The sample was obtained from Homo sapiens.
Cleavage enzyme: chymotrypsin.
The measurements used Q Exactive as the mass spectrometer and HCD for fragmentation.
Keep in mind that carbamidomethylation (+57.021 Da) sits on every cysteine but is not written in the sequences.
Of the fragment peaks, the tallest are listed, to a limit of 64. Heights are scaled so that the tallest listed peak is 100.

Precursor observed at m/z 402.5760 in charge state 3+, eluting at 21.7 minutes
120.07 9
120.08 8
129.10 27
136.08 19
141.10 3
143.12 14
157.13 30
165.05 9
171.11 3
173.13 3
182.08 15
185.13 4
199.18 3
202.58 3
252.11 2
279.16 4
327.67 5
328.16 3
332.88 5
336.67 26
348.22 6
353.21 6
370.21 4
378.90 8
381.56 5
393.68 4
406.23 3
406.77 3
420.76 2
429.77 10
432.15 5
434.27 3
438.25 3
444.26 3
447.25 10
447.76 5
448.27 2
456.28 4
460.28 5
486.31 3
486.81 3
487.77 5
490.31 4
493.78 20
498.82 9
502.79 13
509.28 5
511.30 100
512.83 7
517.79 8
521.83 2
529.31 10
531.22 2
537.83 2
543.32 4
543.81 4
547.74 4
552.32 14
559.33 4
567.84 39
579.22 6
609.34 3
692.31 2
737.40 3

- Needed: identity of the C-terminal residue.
  Tyrosine, symbol Y.

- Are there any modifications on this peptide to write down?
  No, none.

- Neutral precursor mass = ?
  It comes to 1204.706 Da, via (m/z − 1.00728) × 3.

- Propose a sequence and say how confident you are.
  ALKRQGRTLY (99%)

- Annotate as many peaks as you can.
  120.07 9 none
120.08 8 none
129.10 27 none
136.08 19 Y immonium
141.10 3 none
143.12 14 none
157.13 30 a2
165.05 9 none
171.11 3 none
173.13 3 none
182.08 15 y1
185.13 4 b2
199.18 3 none
202.58 3 none
252.11 2 none
279.16 4 none
327.67 5 none
328.16 3 none
332.88 5 none
336.67 26 none
348.22 6 none
353.21 6 none
370.21 4 none
378.90 8 y9^3
381.56 5 none
393.68 4 none
406.23 3 none
406.77 3 none
420.76 2 none
429.77 10 none
432.15 5 none
434.27 3 none
438.25 3 y7-H2O^2
444.26 3 none
447.25 10 y7^2
447.76 5 none
448.27 2 none
456.28 4 b8^2
460.28 5 none
486.31 3 none
486.81 3 none
487.77 5 none
490.31 4 none
493.78 20 none
498.82 9 none
502.79 13 y8-NH3^2
509.28 5 none
511.30 100 y8^2
512.83 7 b9^2
517.79 8 none
521.83 2 none
529.31 10 none
531.22 2 none
537.83 2 none
543.32 4 none
543.81 4 none
547.74 4 none
552.32 14 y4
559.33 4 y9-NH3^2
567.84 39 y9^2
579.22 6 none
609.34 3 y5
692.31 2 none
737.40 3 y6